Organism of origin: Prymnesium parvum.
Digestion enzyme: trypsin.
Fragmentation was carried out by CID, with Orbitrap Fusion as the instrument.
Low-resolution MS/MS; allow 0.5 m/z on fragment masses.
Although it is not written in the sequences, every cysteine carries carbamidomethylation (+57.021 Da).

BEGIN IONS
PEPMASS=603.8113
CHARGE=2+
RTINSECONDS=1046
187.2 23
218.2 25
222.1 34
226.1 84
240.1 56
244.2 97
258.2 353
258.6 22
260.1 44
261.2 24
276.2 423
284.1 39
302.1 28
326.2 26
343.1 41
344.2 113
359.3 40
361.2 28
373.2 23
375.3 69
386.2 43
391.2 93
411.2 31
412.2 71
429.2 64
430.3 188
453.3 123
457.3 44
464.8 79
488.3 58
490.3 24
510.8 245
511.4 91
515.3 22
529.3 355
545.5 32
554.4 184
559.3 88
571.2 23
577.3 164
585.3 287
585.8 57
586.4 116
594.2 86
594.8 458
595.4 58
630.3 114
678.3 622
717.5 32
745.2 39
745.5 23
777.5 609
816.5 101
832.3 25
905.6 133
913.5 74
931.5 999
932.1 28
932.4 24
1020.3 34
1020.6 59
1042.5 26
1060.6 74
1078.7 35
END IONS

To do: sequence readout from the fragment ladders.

The uncharged mass of the precursor at m/z 603.8113 (2+) is 1205.608 Da.

y series, C-terminal end first, starting from the mass of water plus a proton (19.018):
y2 276.2: +257.2 = perhaps A + W, or C(+57.02) + P, or E + K/Q, or R + T (order unknown)
y3 391.2: +115.0 = D
y4 490.3: +99.1 = V
y5 577.3: +87.0 = S
y6 678.3: +101.0 = T
y7 777.5: +99.2 = V
y8 905.6: +128.1 = K/Q
y9 1020.6: +115.0 = D
Last y ion to whole peptide (MH+): 186.0 = perhaps W, or A + D, or E + G, or S + V (order unknown)

b ladder from the N-terminus, baseline proton = 1.007:
b? 187.2: +186.2 = perhaps W, or A + D, or E + G, or S + V (order unknown)
b? 302.1: +114.9 = D
b? 430.3: +128.2 = K/Q
b? 529.3: +99.0 = V
b? 630.3: +101.0 = T
b? 717.5: +87.2 = S
b? 816.5: +99.0 = V
b? 931.5: +115.0 = D
b? 1060.6: +129.1 = E
Final b -> MH+ less water: 128.0 = K/Q

From these steps alone: {186.2}D(K/Q)VTSVDE(K/Q).

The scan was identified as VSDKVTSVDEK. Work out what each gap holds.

Gap 186.2 -> VS (186.100)
The peptide's calculated mass is 1205.614 Da.

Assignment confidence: very high
Assignments:
187.2 → b2
258.2 → y2-H2O
276.2 → y2
284.1 → b3-H2O
302.1 → b3
373.2 → y3-H2O
391.2 → y3
412.2 → b4-H2O
430.3 → b4
453.3 → y8²⁺
490.3 → y4
510.8 → y9²⁺
529.3 → b5
554.4 → y10²⁺
559.3 → y5-H2O
577.3 → y5
594.8 → precursor-H2O²⁺
630.3 → b6
678.3 → y6
717.5 → b7
777.5 → y7
816.5 → b8
905.6 → y8
913.5 → b9-H2O
931.5 → b9
1020.6 → y9
1042.5 → b10-H2O
1060.6 → b10